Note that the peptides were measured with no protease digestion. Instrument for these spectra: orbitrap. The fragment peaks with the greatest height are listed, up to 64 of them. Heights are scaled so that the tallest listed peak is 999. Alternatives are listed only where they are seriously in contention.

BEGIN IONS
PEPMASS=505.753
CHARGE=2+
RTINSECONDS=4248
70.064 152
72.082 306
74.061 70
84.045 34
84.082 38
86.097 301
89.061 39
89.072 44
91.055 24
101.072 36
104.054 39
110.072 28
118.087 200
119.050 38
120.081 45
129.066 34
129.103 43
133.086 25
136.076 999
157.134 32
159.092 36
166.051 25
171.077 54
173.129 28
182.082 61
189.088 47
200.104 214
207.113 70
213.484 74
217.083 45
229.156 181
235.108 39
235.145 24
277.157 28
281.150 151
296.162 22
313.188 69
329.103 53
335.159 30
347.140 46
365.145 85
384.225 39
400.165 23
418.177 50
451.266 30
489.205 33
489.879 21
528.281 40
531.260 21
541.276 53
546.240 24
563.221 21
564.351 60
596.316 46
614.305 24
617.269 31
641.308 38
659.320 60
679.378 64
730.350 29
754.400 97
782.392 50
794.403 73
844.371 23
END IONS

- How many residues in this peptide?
  A total of 10 residues.

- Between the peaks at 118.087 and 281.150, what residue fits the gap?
  Difference 163.063, in line with tyrosine (Y) (residue mass 163.063).

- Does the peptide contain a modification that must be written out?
  No.

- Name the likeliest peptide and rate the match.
  AQIASGMAYV - firm, 99%

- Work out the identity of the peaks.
  y1	118.087
y2	281.150
b2	200.104
b3	313.188
b4	384.225
b6	528.281
b7	659.320
b3-NH3	296.162
b7-H2O	641.308
internal-AY-CO	207.113
internal-AY	235.108
internal-ASGM	347.140
V immonium	72.082
Q-NH3 immonium	84.045
L/I immonium	86.097
Q immonium	101.072
M immonium	104.054
Y immonium	136.076